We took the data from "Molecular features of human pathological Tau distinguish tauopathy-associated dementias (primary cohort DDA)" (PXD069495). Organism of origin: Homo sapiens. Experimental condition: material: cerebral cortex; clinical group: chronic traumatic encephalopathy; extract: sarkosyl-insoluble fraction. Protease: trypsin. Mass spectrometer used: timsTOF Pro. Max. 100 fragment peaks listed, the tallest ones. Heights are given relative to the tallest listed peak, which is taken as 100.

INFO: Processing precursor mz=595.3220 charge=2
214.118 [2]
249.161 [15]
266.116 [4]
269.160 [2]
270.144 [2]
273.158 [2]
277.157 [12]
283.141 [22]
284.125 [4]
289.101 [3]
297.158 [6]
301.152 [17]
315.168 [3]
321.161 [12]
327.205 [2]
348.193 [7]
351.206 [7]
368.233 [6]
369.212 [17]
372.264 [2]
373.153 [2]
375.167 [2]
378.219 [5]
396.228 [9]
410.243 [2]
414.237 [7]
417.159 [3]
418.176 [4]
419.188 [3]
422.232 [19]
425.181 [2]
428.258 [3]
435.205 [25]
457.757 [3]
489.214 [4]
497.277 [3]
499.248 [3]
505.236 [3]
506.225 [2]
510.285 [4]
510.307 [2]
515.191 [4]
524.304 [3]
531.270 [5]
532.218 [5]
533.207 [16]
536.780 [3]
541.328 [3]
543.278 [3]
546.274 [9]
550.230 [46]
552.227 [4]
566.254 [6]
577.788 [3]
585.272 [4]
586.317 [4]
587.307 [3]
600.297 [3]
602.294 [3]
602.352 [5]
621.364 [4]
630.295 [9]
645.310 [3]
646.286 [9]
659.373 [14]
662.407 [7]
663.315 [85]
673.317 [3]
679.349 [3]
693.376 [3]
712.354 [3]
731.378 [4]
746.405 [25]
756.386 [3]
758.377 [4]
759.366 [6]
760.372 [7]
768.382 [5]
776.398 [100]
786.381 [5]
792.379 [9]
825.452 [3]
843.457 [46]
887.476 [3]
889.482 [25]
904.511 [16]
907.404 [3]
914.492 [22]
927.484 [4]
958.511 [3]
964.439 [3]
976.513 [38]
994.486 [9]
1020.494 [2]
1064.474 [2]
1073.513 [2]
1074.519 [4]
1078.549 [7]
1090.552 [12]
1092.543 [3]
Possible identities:
  VNSIIIDNC(pam)K, 0.99
PTMs: propionamide on C9 | Error: +10.2 ppm | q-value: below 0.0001 | Protein match: Adenylyl cyclase-associated protein 2 (CAP2, P40123) | Location: 370-379 | Protein's organism: Homo sapiens | Residues whose order the peaks leave open: C9-K10
Peak assignments:
* 214.118 = b2
* 273.158 = a3
* 283.141 = b3-H2O
* 284.125 = b3-NH3
* 297.158 = int(NSI-H2O)
* 301.152 = b3
* 315.168 = int(NSI)
* 321.161 = y2
* 396.228 = b4-H2O
* 414.237 = b4
* 418.176 = y3-NH3
* 435.205 = y3
* 510.285 = b5-NH3
* 532.218 = y4-H2O
* 533.207 = y4-NH3
* 536.780 = y9-H2O^2
* 550.230 = y4
* 586.317 = p-H2O^2
* 645.310 = y5-H2O
* 646.286 = y5-NH3
* 663.315 = y5
* 758.377 = y6-H2O
* 759.366 = y6-NH3
* 776.398 = y6
* 889.482 = y7
* 958.511 = y8-H2O
* 976.513 = y8
* 1090.552 = y9
Probably co-isolated: YLAPSGPSGTLK, charge 2, m/z 595.83; its peaks: b2 277.157, b3 348.193, y6 602.352, y7 659.373, y8 746.405, y9 843.457, y10 914.492